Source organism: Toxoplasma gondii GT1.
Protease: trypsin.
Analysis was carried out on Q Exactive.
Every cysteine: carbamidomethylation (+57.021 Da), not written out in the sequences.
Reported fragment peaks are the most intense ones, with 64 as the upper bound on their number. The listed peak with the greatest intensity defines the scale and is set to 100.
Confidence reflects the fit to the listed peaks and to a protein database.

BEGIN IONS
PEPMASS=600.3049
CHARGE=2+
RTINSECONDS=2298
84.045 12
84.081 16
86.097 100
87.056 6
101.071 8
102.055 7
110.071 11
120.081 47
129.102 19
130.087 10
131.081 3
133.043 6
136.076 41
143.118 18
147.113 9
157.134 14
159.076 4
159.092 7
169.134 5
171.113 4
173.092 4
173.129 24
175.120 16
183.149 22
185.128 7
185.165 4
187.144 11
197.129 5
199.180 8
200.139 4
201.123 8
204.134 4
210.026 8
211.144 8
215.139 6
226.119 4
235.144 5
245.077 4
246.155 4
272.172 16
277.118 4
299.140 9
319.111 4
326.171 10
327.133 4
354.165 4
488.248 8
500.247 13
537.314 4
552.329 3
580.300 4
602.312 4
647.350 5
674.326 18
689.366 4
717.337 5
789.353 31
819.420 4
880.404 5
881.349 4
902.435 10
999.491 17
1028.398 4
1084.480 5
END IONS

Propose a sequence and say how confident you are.
SIPLDWSEPR
P(correct): 99%

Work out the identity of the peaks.
86.097 = immonium L/I; 789.353 = y6; 173.129 = a2; 674.326 = y5; 999.491 = y8; 175.120 = y1; 272.172 = y2; 500.247 = y8++; 84.045 = immonium E-H2O; 902.435 = y7; 326.171 = internal-PLD; 488.248 = y4; 201.123 = b2; 159.092 = immonium W; 102.055 = immonium E

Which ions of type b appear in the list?
b2.

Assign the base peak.
What appears at m/z 86.097 is immonium L/I, namely the immonium ion of leucine or isoleucine.

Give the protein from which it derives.
Phosphatidylinositol 3-and 4-kinase (TGGT1_276170, S7VW73), residues 1133 to 1142.

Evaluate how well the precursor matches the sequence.
theoretical_mz=600.3064; error=-2.5 ppm.